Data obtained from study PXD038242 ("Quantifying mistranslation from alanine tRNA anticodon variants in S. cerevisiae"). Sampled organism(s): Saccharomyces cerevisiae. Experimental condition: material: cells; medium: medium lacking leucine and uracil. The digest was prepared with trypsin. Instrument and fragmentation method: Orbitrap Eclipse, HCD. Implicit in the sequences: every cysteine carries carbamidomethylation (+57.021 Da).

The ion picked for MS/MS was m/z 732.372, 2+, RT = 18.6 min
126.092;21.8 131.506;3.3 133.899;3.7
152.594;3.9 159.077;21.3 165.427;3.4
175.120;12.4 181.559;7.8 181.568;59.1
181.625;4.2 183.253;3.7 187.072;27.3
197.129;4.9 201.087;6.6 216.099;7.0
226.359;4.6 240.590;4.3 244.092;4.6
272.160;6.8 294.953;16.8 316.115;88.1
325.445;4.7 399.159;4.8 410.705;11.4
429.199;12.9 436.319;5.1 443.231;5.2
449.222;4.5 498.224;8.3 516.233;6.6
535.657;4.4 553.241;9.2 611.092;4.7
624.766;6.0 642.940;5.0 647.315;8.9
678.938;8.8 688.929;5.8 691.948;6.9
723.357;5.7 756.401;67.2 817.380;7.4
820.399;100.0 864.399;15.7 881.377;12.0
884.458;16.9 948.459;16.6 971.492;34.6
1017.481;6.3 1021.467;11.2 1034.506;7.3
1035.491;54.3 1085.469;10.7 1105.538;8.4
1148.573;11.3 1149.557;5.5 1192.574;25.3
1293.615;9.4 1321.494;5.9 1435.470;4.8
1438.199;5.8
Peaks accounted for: 175.12 is y1 +R; 864.40 is y7; 1034.51 is y8 +K[+42.0106]; 1105.54 is y9 +A; 1192.57 is y10 +S; 1293.62 is y11 +T; 647.32 is y11²⁺; 272.16 is b2 +K[+42.0106]T; 1017.48 is y8-NH3; 429.20 is b7-NH3²⁺; 723.36 is precursor-H2O²⁺; 126.09 is Imm-K(ac)-NH3
Leading candidate: K[+42.0106]TSAK[+42.0106]NCSNLTR (confidence 0.40)